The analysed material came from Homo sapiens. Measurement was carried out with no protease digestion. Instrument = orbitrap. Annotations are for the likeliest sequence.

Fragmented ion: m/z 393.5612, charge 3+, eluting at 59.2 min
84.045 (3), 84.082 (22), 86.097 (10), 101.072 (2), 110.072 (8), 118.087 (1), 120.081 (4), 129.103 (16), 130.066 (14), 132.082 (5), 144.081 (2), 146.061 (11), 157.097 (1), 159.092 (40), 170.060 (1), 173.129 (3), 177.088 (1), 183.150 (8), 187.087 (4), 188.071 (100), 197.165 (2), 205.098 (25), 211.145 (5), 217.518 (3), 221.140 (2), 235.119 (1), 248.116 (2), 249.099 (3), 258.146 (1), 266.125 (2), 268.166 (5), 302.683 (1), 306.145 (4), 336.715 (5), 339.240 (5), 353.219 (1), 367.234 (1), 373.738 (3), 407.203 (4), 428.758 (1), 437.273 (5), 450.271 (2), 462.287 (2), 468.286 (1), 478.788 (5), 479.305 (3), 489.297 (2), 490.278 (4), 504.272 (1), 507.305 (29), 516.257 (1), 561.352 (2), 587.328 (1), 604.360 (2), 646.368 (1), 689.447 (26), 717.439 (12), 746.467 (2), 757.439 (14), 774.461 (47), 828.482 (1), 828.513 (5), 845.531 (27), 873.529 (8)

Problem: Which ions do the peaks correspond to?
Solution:
y1 205.098
y2 306.145
b4 507.305
b5 604.360
b5++ 302.683
b6 717.439
b7 774.461
b8 873.529
b8++ 437.273
y1-H2O 187.087
b3-NH3 353.219
b4-H2O 489.297
b4-NH3 490.278
b5-NH3 587.328
b7-NH3 757.439
b8-NH3++ 428.758
b9-H2O++ 478.788
a6 689.447
a7 746.467
int GV-CO 129.103
int GV 157.097
int PL-CO 183.150
int PL 211.145
int HP 235.119
int GVT 258.146
int QH 266.125
int PLG 268.166
int PLGV 367.234
int PLGVT 468.286
imm(Q-NH3) 84.045
imm(K-NH3) 84.082
imm(L/I) 86.097
imm(Q) 101.072
imm(H) 110.072
imm(W) 159.092

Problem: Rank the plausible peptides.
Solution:
- KLQHPLGVTW | very strong

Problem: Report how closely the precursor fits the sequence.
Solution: The theoretical value, m/z 393.5609, yields a relative error of +0.8 ppm.

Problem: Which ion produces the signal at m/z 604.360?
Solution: The ion b5 gives the peak at m/z 604.360; it corresponds to the first 5 residues (KLQHP), charge 1+.

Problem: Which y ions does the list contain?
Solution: y1 and y2.

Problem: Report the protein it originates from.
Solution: NHL repeat-containing protein 2 (NHLRC2, Q8NBF2), residues 473 to 482.